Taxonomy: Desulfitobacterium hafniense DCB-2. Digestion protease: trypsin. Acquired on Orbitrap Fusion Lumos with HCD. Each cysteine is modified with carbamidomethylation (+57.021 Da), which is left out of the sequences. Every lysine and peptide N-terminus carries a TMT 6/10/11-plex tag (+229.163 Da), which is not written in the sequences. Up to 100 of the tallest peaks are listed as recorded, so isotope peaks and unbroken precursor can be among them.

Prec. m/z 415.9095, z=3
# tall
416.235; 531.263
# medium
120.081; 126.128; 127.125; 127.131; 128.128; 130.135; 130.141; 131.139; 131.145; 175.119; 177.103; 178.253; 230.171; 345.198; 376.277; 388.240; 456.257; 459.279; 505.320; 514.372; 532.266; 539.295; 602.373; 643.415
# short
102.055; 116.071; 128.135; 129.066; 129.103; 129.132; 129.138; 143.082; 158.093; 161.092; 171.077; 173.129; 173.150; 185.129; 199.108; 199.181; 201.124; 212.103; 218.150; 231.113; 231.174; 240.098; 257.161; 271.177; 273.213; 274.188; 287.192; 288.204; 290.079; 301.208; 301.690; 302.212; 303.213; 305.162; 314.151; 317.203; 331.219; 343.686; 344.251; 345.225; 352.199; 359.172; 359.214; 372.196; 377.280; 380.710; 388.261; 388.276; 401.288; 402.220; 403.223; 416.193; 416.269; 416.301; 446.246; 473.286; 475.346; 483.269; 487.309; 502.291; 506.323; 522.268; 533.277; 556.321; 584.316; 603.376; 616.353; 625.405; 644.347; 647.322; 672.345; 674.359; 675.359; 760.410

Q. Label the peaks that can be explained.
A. [(376.277, "y1"), (505.320, "y2"), (602.373, "y3"), (301.690, "y3 2+"), (287.192, "b1"), (531.263, "b3"), (644.347, "b4"), (487.309, "y2-H2O"), (388.240, "a2"), (616.353, "a4"), (102.055, "immonium E"), (230.171, "tag ion"), (126.128, "reporter ion"), (127.125, "reporter ion"), (127.131, "reporter ion"), (128.128, "reporter ion"), (128.135, "reporter ion"), (129.132, "reporter ion"), (129.138, "reporter ion"), (130.135, "reporter ion"), (130.141, "reporter ion"), (131.139, "reporter ion"), (131.145, "reporter ion"), (231.174, "tag ion isotope"), (377.280, "y1 isotope"), (506.323, "y2 isotope"), (532.266, "b3 isotope"), (603.376, "y3 isotope")]

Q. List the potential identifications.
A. GEDLPEK
ID confidence: probable, 85%